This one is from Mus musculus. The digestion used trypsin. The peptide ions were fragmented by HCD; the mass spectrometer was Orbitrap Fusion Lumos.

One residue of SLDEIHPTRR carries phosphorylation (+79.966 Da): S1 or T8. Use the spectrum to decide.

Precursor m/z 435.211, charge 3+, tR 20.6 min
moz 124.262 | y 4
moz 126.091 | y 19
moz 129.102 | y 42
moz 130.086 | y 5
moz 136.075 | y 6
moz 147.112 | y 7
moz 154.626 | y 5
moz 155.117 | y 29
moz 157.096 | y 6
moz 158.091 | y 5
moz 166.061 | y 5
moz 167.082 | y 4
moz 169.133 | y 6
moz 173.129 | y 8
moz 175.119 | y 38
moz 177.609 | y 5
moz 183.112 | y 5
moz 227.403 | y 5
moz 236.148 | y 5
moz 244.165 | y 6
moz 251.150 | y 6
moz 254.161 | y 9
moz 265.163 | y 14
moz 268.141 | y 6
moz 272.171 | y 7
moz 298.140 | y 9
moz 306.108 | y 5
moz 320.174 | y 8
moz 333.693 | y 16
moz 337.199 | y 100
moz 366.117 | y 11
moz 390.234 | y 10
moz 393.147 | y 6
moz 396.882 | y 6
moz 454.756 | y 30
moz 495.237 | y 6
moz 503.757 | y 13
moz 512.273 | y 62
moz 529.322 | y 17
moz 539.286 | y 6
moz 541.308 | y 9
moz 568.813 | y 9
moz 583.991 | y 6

Site: S1. Peptide: S[Phospho]LDEIHPTRR. When tested against y7^2 at 454.756, y8^2 at 512.273 and y4 at 529.322, the placement at S1 holds and the placement at T8 does not.

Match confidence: high, 99%
Identified fragments:
y1: 175.119
y4: 529.322
y4^2: 265.163
y5^2: 333.693
y6^2: 390.234
y7^2: 454.756
y8^2: 512.273
y9^2: 568.813
y1-17: 158.091
y8-17^2: 503.757
b2-98: 183.112
b3-98: 298.140